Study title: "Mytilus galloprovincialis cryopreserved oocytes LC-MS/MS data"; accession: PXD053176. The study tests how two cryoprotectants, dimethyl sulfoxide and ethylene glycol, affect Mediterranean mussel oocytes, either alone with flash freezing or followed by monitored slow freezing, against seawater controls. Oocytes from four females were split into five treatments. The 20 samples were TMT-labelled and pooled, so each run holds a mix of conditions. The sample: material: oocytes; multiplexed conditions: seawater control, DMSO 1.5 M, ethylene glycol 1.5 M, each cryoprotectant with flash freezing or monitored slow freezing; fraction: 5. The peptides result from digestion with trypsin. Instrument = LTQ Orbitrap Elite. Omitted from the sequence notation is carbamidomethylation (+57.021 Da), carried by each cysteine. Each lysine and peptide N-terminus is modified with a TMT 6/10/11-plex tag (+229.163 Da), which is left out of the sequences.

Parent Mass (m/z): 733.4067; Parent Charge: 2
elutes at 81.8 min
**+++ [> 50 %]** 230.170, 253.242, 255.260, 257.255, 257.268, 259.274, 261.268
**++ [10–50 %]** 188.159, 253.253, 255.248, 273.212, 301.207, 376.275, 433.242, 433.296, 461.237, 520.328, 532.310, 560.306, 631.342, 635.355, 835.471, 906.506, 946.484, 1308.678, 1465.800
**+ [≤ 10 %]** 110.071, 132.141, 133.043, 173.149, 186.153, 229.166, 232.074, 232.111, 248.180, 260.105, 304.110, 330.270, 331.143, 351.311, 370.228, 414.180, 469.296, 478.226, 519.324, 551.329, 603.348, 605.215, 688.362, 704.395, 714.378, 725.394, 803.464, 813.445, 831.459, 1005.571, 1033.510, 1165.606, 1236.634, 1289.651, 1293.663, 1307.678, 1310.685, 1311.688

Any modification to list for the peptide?
None.

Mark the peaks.
133.043 [immonium C(cam)] | 230.170 [intact tag] | 273.212 [a1] | 301.207 [b1] | 331.143 [int(CVA)] | 376.275 [y1] | 433.242 [a2] | 433.296 [y2] | 461.237 [b2] | 520.328 [y3] | 532.310 [a3] | 560.306 [b3] | 603.348 [a4] | 631.342 [b4] | 635.355 [y4] | 714.378 [b5-H2O] | 803.464 [a6] | 813.445 [b6-H2O] | 831.459 [b6] | 835.471 [y6] | 906.506 [y7] | 946.484 [b7] | 1005.571 [y8] | 1033.510 [b8] | 1165.606 [y9] | 1465.800 [prec]

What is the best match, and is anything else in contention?
ACVATVDSGK 0.99